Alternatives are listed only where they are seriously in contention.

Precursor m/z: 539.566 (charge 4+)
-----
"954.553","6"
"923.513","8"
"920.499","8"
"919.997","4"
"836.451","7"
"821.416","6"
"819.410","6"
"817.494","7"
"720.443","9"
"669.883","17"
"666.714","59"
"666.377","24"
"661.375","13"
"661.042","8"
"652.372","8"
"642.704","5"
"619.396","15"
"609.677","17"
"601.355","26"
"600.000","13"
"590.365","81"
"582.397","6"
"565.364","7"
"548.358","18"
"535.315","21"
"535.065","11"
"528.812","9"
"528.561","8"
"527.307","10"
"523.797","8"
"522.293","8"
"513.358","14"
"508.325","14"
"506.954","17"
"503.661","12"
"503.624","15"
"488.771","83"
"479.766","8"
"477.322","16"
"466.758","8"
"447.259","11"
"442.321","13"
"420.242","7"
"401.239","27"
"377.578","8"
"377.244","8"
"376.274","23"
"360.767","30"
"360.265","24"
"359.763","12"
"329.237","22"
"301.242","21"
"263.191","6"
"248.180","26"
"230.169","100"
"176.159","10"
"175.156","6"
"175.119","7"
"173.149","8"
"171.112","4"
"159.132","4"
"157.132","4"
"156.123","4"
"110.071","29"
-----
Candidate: [TMT6plex]-VIAHGK[TMT6plex]DHPTAATK[TMT6plex] + a sodium ion in place of a proton (+21.982 Da) (site open) (90%)
Measured neutral mass: 2154.235 Da
Peak annotations:
110.07 → Imm-H
230.17 → whole tag
301.24 → a(1)
329.24 → b(1)
376.27 → y(1)
401.24 → b(7)³⁺
442.32 → b(2)
477.32 → y(2)
513.36 → b(3)
535.07 → prec-H2O⁴⁺
535.32 → prec-NH3⁴⁺
548.36 → y(3)
601.36 → b(7)²⁺
609.68 → y(13)³⁺
619.40 → y(4)
661.38 → b(8)-NH3²⁺
669.88 → b(8)²⁺
720.44 → y(5)
817.49 → y(6)
954.55 → y(7)

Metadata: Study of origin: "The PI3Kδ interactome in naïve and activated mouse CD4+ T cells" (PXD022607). The sample was taken from Mus musculus. Conditions of this sample: material: CD4+ T cell blasts; extract: streptavidin affinity purification; mixed: p110δ-AviTag vs control pull-down, unstimulated vs TCR-stimulated. The proteins had been digested by trypsin. The spectra come from Q Exactive Plus, and fragmentation was by HCD.